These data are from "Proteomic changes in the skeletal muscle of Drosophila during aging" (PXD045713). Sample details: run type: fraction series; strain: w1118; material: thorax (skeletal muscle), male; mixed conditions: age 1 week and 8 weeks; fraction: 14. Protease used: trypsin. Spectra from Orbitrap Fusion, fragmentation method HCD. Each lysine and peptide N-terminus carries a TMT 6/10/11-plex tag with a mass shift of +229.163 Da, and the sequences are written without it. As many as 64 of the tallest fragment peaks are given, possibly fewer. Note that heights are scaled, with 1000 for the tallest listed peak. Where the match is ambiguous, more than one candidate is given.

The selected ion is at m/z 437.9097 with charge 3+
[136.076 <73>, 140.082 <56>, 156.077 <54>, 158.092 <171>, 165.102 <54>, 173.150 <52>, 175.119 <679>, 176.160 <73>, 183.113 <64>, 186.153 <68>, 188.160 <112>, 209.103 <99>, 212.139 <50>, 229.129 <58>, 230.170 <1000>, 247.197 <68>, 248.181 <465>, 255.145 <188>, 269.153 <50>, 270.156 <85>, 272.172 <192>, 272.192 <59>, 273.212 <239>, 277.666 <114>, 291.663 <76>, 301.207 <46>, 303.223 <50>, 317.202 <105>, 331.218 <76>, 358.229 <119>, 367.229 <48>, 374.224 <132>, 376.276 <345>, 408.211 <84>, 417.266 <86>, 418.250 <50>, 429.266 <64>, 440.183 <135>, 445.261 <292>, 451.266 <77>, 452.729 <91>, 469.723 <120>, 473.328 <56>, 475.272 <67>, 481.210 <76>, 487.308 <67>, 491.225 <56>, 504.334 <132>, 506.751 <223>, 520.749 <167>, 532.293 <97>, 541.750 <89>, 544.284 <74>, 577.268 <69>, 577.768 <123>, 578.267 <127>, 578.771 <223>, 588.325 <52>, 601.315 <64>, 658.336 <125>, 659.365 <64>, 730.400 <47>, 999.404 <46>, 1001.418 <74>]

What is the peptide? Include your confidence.
SQHAAHYIR (confident, 99%)

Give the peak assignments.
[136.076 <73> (imm(Y)), 140.082 <56> (unassigned), 156.077 <54> (unassigned), 158.092 <171> (y1-NH3), 165.102 <54> (unassigned), 173.150 <52> (unassigned), 175.119 <679> (y1), 176.160 <73> (unassigned), 183.113 <64> (unassigned), 186.153 <68> (unassigned), 188.160 <112> (unassigned), 209.103 <99> (unassigned), 212.139 <50> (unassigned), 229.129 <58> (unassigned), 230.170 <1000> (cleaved tag), 247.197 <68> (unassigned), 248.181 <465> (unassigned), 255.145 <188> (unassigned), 269.153 <50> (unassigned), 270.156 <85> (unassigned), 272.172 <192> (unassigned), 272.192 <59> (unassigned), 273.212 <239> (unassigned), 277.666 <114> (unassigned), 291.663 <76> (b3(2+)), 301.207 <46> (unassigned), 303.223 <50> (unassigned), 317.202 <105> (b1), 331.218 <76> (unassigned), 358.229 <119> (unassigned), 367.229 <48> (unassigned), 374.224 <132> (unassigned), 376.276 <345> (unassigned), 408.211 <84> (unassigned), 417.266 <86> (a2), 418.250 <50> (unassigned), 429.266 <64> (unassigned), 440.183 <135> (unassigned), 445.261 <292> (b2), 451.266 <77> (y3), 452.729 <91> (unassigned), 469.723 <120> (unassigned), 473.328 <56> (unassigned), 475.272 <67> (unassigned), 481.210 <76> (unassigned), 487.308 <67> (unassigned), 491.225 <56> (unassigned), 504.334 <132> (unassigned), 506.751 <223> (unassigned), 520.749 <167> (unassigned), 532.293 <97> (unassigned), 541.750 <89> (unassigned), 544.284 <74> (unassigned), 577.268 <69> (unassigned), 577.768 <123> (unassigned), 578.267 <127> (unassigned), 578.771 <223> (unassigned), 588.325 <52> (y4), 601.315 <64> (unassigned), 658.336 <125> (unassigned), 659.365 <64> (y5), 730.400 <47> (y6), 999.404 <46> (unassigned), 1001.418 <74> (unassigned)]

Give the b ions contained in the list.
b1, b2 and b3.